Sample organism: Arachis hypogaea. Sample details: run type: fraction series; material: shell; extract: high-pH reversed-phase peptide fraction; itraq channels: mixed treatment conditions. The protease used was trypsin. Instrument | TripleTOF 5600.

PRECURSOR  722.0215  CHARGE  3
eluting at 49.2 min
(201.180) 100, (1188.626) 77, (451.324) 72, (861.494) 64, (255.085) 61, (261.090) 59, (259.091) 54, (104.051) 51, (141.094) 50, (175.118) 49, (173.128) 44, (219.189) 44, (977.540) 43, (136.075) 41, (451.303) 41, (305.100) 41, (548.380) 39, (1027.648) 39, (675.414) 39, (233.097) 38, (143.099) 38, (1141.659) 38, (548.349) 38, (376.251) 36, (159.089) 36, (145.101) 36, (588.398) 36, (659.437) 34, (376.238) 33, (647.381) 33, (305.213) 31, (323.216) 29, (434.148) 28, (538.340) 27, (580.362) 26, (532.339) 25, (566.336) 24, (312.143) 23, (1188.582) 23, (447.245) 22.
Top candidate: (ac)-MMELSITQPDDWHLHLR - fairly high
Modified residues: acetylation on the N-terminus | Calculated monoisotopic mass: 2163.0241 Da | Precursor mass error: +8.6 ppm | Observed mass: 2163.043 Da
Ions assigned:
  104.051 M immonium
  159.089 W immonium
  175.118 y1
  305.100 b2
  434.148 b3
  538.340 y4
  675.414 y5
  861.494 y6
  1188.582 y9